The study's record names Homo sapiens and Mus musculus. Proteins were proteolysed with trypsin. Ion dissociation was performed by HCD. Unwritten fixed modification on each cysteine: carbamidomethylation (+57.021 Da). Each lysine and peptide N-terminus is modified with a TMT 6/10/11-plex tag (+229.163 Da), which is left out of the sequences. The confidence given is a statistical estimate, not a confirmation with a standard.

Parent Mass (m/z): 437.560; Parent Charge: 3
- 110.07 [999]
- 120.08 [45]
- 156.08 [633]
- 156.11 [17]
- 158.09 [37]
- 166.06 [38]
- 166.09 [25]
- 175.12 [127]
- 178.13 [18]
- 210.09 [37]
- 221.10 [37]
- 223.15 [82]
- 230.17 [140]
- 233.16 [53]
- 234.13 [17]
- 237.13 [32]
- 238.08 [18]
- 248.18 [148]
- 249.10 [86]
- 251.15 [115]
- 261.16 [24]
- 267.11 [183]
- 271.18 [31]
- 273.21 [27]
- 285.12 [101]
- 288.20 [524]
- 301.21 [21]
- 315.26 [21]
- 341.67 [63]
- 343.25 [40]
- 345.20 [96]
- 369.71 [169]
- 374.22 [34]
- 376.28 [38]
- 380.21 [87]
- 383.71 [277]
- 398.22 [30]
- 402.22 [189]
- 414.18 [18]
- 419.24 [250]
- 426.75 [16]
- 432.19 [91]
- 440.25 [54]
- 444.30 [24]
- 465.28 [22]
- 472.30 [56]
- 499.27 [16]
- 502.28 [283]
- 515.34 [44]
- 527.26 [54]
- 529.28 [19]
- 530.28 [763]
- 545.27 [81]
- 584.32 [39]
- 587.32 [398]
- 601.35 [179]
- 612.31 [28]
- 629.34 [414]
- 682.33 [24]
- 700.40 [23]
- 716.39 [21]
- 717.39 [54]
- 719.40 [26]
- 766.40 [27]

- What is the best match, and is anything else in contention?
  DGQVHLFEH [0.99]

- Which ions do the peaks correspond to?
  immonium H at 110.07, immonium F at 120.08, y1 at 156.08, internal HL-CO at 223.15, tag ion at 230.17, internal LF-CO at 233.16, internal VH at 237.13, internal HL at 251.15, internal LF at 261.16, y2-H2O at 267.11, y2 at 285.12, y5 2+ at 341.67, b1 at 345.20, a2 at 374.22, b5 2+ at 383.71, internal HLF at 398.22, b2 at 402.22, y3-H2O at 414.18, y3 at 432.19, b6 2+ at 440.25, a3 at 502.28, y4-H2O at 527.26, b3 at 530.28, y4 at 545.27, a4 at 601.35, b4-NH3 at 612.31, b4 at 629.34, y5 at 682.33, b5 at 766.40

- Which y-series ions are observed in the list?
  y1, y2, y3, y4 and y5.

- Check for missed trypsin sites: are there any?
  No.

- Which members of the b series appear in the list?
  b1, b2, b3, b4, b5 and b6.